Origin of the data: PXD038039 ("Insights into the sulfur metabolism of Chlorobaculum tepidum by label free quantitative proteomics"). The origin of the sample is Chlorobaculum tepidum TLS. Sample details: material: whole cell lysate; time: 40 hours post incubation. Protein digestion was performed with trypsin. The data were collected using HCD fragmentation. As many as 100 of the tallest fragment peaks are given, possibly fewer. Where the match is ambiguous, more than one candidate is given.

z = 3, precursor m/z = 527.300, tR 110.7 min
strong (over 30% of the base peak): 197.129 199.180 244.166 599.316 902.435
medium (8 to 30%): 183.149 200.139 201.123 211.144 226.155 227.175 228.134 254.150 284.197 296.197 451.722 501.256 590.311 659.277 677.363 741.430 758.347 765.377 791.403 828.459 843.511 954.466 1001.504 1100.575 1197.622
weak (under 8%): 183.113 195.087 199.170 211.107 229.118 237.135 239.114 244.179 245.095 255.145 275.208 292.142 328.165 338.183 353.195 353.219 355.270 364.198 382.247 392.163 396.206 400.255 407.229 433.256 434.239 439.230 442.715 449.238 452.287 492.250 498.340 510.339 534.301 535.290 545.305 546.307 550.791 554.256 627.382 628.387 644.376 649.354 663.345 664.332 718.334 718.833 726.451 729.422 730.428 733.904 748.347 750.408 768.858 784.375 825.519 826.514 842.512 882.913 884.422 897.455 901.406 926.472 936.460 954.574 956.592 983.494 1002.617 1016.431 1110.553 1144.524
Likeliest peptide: LLGVPVVHTEQYPK
Reliability: 99%
Chemical formula: C74H118N18O20; Bond coverage: 12 of 13; Taxon: Chlorobaculum tepidum; Neutral mass: 1578.878 Da
Labelled peaks: 197.129: VP internal | 199.180: a2 | 226.155: y2-H2O | 227.175: b2 | 237.135: VH internal | 239.114: HT internal | 244.166: y2 | 254.150: GVP internal | 284.197: b3 | 296.197: VPV internal | 338.183: VHT internal | 353.219: GVPV internal | 407.229: y3 | 433.256: PVVH internal | 442.715: y7-H2O^2+ | 451.722: y7^2+ | 492.250: y8-H2O^2+ | 501.256: y8^2+ | 534.301: PVVHT internal | 535.290: y4 | 550.791: y9^2+ | 590.311: y10-H2O^2+ | 599.316: y10^2+ | 663.345: PVVHTE internal | 664.332: y5 | 677.363: y12^2+ | 733.904: y13^2+ | 748.347: y6-NH3 | 765.377: y6 | 884.422: y7-H2O | 902.435: y7 | 983.494: y8-H2O | 1001.504: y8 | 1100.575: y9 | 1197.622: y10
Further peaks fit a co-eluting peptide: NISPPLTWK/2 at m/z 528.30, with 228.134: b2 | 434.239: y3 | 644.376: y5 | 741.430: y6 | 828.459: y7